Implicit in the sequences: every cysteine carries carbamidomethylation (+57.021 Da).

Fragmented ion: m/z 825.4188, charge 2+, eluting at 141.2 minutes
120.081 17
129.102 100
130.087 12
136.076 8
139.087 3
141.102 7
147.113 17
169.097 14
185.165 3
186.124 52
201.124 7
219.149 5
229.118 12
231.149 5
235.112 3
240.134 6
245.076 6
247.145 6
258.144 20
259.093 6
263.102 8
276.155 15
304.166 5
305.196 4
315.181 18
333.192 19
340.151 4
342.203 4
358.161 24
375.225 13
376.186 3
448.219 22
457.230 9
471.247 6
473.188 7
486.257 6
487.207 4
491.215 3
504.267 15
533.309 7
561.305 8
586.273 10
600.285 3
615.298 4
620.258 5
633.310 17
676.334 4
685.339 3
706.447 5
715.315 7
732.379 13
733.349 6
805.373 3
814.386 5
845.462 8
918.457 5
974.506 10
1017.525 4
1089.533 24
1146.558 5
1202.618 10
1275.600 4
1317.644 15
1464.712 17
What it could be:
* GKFDIDELVEEVEK, near certain, 99%
Formula: C73H116N16O27
Error: +2.1 ppm
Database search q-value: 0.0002
Protein's organism: Caenorhabditis elegans
Order not shown by the fragments: G1-K2
Peak identities: y1-H2O+ = 129.102, b2+ = 186.124, y9+ = 1089.533, int IDE = 358.161, b4+ = 448.219, y2-H2O+ = 258.144, b3+ = 333.192, b3-H2O+ = 315.181, y5+ = 633.310, y1+ = 147.113, y12+ = 1464.712, imm. F = 120.081, y2+ = 276.155, y11+ = 1317.644, y4+ = 504.267, b2-NH3+ = 169.097, y6+ = 732.379, y3+ = 375.225, y1-NH3+ = 130.087, int DI = 229.118, y8+ = 974.506, y10+ = 1202.618, int DELV = 457.230, int FD = 263.102, y7+ = 845.462, b5+ = 561.305, int DI-CO = 201.124, a5+ = 533.309, int DIDE = 473.188, int EE = 259.093, int IDEL = 471.247, int DE = 245.076, y4-H2O+ = 486.257, b8+ = 918.457, b10+ = 1146.558, a3+ = 305.196, b6+ = 676.334, b9+ = 1017.525, int ELV = 342.203, int IDE-H2O = 340.151, y5-H2O+ = 615.298, int EEVE = 487.207, b7+ = 805.373, int FDID = 491.215, int FDI = 376.186

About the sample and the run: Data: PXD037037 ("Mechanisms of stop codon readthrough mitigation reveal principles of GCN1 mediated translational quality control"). Species listed for the study: Caenorhabditis elegans and Homo sapiens. Enzymatic digestion was performed using trypsin. MS2 spectra: HCD, acquired on Q Exactive HF.